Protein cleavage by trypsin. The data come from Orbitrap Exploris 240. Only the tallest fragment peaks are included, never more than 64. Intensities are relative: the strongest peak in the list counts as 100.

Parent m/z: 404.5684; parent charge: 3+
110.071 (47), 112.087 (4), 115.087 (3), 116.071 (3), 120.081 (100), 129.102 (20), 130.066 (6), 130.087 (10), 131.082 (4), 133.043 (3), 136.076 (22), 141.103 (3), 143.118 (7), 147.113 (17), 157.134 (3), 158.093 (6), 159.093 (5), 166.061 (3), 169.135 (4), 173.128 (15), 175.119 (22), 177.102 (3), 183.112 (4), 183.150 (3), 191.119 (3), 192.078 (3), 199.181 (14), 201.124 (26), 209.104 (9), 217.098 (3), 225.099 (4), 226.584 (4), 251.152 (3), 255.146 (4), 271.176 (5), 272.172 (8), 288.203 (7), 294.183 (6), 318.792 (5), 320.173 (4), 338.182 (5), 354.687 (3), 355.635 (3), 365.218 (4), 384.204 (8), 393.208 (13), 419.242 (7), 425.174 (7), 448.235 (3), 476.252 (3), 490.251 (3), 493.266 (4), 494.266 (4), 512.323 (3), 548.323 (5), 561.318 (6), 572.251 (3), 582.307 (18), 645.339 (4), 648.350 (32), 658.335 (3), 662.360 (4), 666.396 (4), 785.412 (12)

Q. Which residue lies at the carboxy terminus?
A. R, that is, arginine.

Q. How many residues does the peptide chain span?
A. Residue count: 10.

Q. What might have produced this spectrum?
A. LISLHSLC(+57.02)LR, confident, 99%

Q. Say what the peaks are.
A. 110.071 -> imm H; 112.087 -> imm R-NH3; 133.043 -> imm C(cam); 158.093 -> y1-NH3; 175.119 -> y1; 199.181 -> a2; 271.176 -> y2-NH3; 288.203 -> y2; 320.173 -> SLH-H2O internal; 338.182 -> SLH internal; 384.204 -> y6-H2O++; 393.208 -> y6++; 448.235 -> y3; 493.266 -> y8++; 561.318 -> y4; 648.350 -> y5; 785.412 -> y6

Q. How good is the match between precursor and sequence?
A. The error is -1.8 ppm, given a calculated m/z of 404.5691.

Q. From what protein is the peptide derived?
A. Leucine rich repeat transmembrane neuronal 1 (LRRTM1, A0A5F9C135), residues 232 to 241.

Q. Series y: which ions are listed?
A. y1, y2, y3, y4, y5, y6 and y8.

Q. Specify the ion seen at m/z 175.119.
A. Assignment for m/z 175.119: y1, i.e. the last residue (R), charge 1+.